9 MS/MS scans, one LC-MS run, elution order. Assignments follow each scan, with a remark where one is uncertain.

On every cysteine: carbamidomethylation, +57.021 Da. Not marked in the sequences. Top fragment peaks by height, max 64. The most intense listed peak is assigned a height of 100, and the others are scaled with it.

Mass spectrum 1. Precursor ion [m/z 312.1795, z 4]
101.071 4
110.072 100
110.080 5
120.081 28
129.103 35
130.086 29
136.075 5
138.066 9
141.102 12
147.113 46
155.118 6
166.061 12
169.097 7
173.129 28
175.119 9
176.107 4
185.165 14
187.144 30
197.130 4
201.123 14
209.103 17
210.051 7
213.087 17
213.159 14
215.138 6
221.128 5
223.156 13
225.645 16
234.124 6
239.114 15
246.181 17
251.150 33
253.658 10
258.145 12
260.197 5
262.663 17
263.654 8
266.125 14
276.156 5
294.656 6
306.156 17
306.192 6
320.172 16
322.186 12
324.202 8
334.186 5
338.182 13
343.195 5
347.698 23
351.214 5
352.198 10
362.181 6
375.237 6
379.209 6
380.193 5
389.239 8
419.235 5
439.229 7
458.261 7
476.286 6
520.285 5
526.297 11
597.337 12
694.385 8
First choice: SLHTIPAHIEK
Confidence in the match: 0.99
Labelled peaks: immonium H = 110.072 | y1-H2O = 129.103 | y1-NH3 = 130.086 | internal PA-CO = 141.102 | y1 = 147.113 | internal PA = 169.097 | a2 = 173.129 | internal TI-CO = 187.144 | internal TI-H2O = 197.130 | b2 = 201.123 | internal AH = 209.103 | internal TI = 215.138 | internal LH-CO = 223.156 | internal HT = 239.114 | internal LH = 251.150 | y2-H2O = 258.145 | y4^2+ = 263.654 | y2 = 276.156 | internal PAH = 306.156 | b3-H2O = 320.172 | internal AHI = 322.186 | internal LHT-H2O = 334.186 | b3 = 338.182 | y6^2+ = 347.698 | internal LHT = 352.198 | internal HIE-H2O = 362.181 | internal HIE = 380.193 | y3 = 389.239 | b4 = 439.229 | y4 = 526.297 | y5 = 597.337 | y6 = 694.385

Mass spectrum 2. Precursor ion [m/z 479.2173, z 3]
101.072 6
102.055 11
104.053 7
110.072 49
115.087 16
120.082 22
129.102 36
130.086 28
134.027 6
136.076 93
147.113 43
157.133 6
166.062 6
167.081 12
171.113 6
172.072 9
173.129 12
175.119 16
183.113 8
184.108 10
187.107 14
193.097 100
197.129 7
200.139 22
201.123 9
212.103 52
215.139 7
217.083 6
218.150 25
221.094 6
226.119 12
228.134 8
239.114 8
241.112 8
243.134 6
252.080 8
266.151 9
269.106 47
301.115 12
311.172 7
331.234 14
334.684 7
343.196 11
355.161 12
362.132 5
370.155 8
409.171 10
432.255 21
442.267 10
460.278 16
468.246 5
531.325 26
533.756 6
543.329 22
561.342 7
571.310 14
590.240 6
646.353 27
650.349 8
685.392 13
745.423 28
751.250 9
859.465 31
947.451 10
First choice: no reliable match

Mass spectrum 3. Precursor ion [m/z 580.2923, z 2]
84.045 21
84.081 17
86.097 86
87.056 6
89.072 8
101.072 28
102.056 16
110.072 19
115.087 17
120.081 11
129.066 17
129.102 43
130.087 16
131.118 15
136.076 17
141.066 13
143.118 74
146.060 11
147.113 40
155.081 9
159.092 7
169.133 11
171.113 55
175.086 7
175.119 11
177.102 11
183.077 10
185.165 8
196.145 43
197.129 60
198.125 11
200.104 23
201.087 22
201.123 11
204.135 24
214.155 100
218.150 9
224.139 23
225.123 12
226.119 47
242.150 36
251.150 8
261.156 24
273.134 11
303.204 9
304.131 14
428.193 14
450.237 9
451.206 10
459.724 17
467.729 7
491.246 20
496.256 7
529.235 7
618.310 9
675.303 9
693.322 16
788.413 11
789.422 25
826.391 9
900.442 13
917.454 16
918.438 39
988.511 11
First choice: QLPQW(ox)TENK
Confidence in the match: 0.75
Close rivals: another sequence or form 0.25
Labelled peaks: immonium E-H2O = 84.045 | immonium K-NH3 = 84.081 | immonium L/I = 86.097 | immonium N = 87.056 | a1 = 101.072 | immonium E = 102.056 | y1-H2O = 129.102 | y1-NH3 = 130.087 | y1 = 147.113 | immonium W = 159.092 | a2 = 214.155 | b2-H2O = 224.139 | b2-NH3 = 225.123 | b2 = 242.150 | y2 = 261.156 | internal PQW(ox) = 428.193 | b4-NH3 = 450.237 | y7-NH3^2+ = 451.206 | y7^2+ = 459.724 | y4 = 491.246 | y5-H2O = 675.303 | y5 = 693.322 | y7 = 918.438

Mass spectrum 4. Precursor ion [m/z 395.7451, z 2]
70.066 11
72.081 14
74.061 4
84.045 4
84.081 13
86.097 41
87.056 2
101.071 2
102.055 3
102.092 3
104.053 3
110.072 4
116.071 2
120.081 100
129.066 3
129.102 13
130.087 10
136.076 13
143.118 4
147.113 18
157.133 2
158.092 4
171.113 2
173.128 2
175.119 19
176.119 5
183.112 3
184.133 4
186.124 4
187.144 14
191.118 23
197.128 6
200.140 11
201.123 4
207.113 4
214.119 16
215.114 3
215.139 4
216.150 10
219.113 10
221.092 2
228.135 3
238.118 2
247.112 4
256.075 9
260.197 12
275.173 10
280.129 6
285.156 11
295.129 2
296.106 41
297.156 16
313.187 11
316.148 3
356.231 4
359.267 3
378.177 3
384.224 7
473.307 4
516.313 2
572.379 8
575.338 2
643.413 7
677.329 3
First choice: FAVNVIK
Confidence in the match: 0.99
Labelled peaks: immonium V = 72.081 | immonium K-NH3 = 84.081 | immonium L/I = 86.097 | immonium N = 87.056 | immonium F = 120.081 | y1-H2O = 129.102 | y1-NH3 = 130.087 | internal AV-CO = 143.118 | y1 = 147.113 | internal AV = 171.113 | internal VN-CO = 186.124 | a2 = 191.118 | internal VN = 214.119 | b2 = 219.113 | y2 = 260.197 | internal AVN = 285.156 | internal VNV = 313.187 | y3 = 359.267 | internal AVNV = 384.224 | y4 = 473.307 | y5 = 572.379 | y6 = 643.413

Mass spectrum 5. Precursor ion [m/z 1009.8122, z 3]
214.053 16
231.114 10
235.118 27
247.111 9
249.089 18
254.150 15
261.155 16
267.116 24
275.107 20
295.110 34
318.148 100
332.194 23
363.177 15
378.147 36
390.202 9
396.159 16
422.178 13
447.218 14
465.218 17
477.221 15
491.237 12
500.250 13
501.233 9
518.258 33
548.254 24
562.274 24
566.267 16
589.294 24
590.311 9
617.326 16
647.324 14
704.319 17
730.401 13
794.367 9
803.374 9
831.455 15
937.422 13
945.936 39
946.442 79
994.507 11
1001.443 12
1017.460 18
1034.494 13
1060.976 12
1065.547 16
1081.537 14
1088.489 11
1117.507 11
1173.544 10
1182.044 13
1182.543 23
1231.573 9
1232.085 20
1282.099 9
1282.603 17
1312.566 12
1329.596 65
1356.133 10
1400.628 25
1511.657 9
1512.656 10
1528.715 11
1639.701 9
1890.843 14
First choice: AVM(ox)FTVEITEPHQQAP(ox)GAAANQDAADNAK
Confidence in the match: 0.70
Close rivals: another sequence or form 0.30
Labelled peaks: internal PH = 235.118 | internal VM(ox) = 247.111 | b3-CH4SO = 254.150 | internal M(ox)F-CO = 267.116 | internal M(ox)F = 295.110 | b3 = 318.148 | y3 = 332.194 | internal PHQ = 363.177 | internal M(ox)FT-H2O = 378.147 | internal M(ox)FT = 396.159 | y4 = 447.218 | b4 = 465.218 | internal PHQQ = 491.237 | y5-H2O = 500.250 | y5-NH3 = 501.233 | y5 = 518.258 | b5-H2O = 548.254 | internal PHQQA = 562.274 | b5 = 566.267 | y6 = 589.294 | b6-H2O = 647.324 | y7 = 704.319 | b7 = 794.367 | y19-NH3^2+ = 937.422 | y19^2+ = 945.936 | y19^2+ isotope = 946.442 | y20-H2O^2+ = 1001.443 | y10 = 1017.460 | y21^2+ = 1060.976 | y11 = 1088.489 | y22^2+ = 1117.507 | y23-NH3^2+ = 1173.544 | y23^2+ = 1182.044 | y23^2+ isotope = 1182.543 | y24^2+ = 1231.573 | y24^2+ isotope = 1232.085 | y25^2+ = 1282.099 | b25-NH3^2+ = 1282.603 | y14-NH3 = 1312.566 | y14 = 1329.596 | y15 = 1400.628 | y16-NH3 = 1511.657 | y16-NH3 isotope = 1512.656 | y16 = 1528.715 | y17-NH3 = 1639.701 | y19 = 1890.843

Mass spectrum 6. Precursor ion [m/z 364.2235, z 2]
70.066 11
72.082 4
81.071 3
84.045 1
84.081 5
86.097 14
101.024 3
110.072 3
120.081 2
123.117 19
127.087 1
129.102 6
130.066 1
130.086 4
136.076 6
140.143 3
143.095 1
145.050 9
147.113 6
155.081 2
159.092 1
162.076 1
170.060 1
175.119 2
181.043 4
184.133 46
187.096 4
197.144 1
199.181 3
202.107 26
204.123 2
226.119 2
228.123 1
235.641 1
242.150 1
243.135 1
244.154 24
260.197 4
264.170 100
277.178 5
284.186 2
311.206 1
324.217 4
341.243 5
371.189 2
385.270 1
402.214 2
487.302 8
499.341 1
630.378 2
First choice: PGAIEIK
Confidence in the match: 0.75
Close rivals: another sequence or form 0.25
Labelled peaks: immonium P = 70.066 | immonium E-H2O = 84.045 | immonium K-NH3 = 84.081 | immonium L/I = 86.097 | a2 = 127.087 | y1-H2O = 129.102 | y1-NH3 = 130.086 | y1 = 147.113 | b2 = 155.081 | b3 = 226.119 | y2 = 260.197 | y6 = 630.378

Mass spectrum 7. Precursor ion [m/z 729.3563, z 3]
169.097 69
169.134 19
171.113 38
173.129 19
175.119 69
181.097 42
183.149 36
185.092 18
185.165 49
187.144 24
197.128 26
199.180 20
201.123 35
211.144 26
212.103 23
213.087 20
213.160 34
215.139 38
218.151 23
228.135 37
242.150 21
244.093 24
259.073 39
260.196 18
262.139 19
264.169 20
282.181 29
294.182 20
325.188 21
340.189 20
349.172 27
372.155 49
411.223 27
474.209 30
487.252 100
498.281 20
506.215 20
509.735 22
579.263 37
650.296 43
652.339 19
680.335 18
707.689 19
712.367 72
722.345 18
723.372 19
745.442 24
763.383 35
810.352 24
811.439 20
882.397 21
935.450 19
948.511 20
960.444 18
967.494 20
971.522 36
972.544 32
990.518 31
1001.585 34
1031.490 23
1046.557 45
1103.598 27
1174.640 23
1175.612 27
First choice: M(ox)PADSLNEHALNLLATESDK selected as M+1
Confidence in the match: 0.70
Close rivals: MP(ox)ADSLNEHALNLLATESDK selected as M+1 0.15; another sequence or form 0.15
Labelled peaks for the first candidate: b2-CH4SO = 181.097 | y2 = 262.139 | y3 = 349.172 | y9-NH3^2+ = 487.252 | b9^2+ = 506.215 | y5 = 579.263 | y6 = 650.296 | precursor-CH4SO^3+ = 707.689 | y13-NH3^2+ = 712.367 | y7 = 763.383 | y17^2+ = 935.450 | y9 = 990.518 | y10 = 1103.598 | y11 = 1174.640

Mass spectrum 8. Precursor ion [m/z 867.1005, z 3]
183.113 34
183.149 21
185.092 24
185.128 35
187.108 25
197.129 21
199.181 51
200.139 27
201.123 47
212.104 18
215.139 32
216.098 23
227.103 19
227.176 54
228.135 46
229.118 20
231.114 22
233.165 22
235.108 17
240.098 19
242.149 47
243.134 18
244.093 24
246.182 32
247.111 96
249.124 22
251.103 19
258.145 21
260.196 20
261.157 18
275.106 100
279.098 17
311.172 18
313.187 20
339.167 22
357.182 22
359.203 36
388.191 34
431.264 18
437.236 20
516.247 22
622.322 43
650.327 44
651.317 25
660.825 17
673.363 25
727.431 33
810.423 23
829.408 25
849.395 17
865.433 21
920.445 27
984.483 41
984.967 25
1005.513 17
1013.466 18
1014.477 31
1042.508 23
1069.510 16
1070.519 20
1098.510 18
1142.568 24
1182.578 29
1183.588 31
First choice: unidentified

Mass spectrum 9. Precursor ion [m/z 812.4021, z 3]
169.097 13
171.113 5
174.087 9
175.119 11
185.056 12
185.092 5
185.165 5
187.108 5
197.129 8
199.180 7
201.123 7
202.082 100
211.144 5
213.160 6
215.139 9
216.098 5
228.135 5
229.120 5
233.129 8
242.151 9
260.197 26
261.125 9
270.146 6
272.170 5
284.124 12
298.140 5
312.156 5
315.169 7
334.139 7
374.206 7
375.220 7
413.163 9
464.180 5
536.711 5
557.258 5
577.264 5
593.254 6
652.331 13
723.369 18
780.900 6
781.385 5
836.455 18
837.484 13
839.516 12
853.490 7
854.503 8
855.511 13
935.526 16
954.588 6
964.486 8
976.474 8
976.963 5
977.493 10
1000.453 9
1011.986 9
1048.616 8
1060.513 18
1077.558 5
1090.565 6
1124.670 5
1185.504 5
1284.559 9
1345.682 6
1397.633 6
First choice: SNLPADEFSQCHLVIAGGYDLK selected as M+1
Confidence in the match: 0.99
Labelled peaks: internal PA = 169.097 | a2 = 174.087 | b2-NH3 = 185.056 | internal LV-CO = 185.165 | internal DL-CO = 201.123 | b2 = 202.082 | internal LP = 211.144 | internal LV = 213.160 | internal SQ = 216.098 | internal NL = 228.135 | internal DL = 229.120 | internal IAG = 242.151 | y2 = 260.197 | internal PAD = 284.124 | b3-NH3 = 298.140 | b3 = 315.169 | y3 = 375.220 | y6 = 652.331 | y7 = 723.369 | y14^2+ = 780.900 | y8 = 836.455 | y9 = 935.526 | y17^2+ = 976.474 | y18^2+ = 1011.986 | y10 = 1048.616 | y19^2+ = 1060.513 | y12 = 1345.682

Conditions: Organisms in this study: Caenorhabditis elegans and Homo sapiens. Digestion enzyme: trypsin. Instrument: Q Exactive HF; fragmentation: HCD.